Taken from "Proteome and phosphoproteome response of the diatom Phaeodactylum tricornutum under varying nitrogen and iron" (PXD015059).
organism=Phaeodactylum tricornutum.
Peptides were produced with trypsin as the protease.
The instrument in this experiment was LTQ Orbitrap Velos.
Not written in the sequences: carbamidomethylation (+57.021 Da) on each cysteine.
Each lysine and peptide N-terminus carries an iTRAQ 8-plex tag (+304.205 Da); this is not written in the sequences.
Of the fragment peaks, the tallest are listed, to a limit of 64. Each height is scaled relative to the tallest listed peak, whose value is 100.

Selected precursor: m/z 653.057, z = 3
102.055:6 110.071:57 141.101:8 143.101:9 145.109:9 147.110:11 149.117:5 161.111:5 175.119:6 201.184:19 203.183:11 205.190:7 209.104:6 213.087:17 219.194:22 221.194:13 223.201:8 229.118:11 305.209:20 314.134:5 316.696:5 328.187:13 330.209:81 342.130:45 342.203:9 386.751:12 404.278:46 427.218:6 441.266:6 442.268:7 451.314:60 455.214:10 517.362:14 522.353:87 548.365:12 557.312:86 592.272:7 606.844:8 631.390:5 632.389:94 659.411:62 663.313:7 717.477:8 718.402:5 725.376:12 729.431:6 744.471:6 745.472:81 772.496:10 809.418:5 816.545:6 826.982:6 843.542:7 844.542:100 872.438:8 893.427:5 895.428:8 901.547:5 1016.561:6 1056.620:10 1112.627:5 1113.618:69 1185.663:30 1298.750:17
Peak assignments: {"451.314": "y1", "522.353": "y2", "659.411": "y3", "330.209": "y3²⁺", "772.496": "y4", "386.751": "y4²⁺", "1016.561": "y6", "1113.618": "y7", "557.312": "y7²⁺", "606.844": "y8²⁺", "404.278": "b1", "517.362": "b2", "632.389": "b3", "745.472": "b4", "844.542": "b5", "1056.620": "b7", "1185.663": "b8", "1298.750": "b9", "718.402": "b10²⁺", "442.268": "y5-H2O²⁺", "717.477": "a4", "816.545": "a5", "209.104": "int HA", "213.087": "int PD", "229.118": "int LD", "328.187": "int DLV", "342.130": "int PDE", "342.203": "int LDL", "441.266": "int LDLV", "455.214": "int PDEI", "592.272": "int PDEIH", "102.055": "imm. E", "110.071": "imm. H", "305.209": "whole tag"}
Best candidate: VLDLVPDEIHAK, probability 0.99
Chemical formula: C75[13C]14H149N21[15N]2O25
Calculated monoisotopic mass: 1956.1505 Da
Intensity explained: 82%
Bond coverage: 11 of 11
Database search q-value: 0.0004
Taxon: Phaeodactylum tricornutum
Precursor neutral mass: 1956.149 Da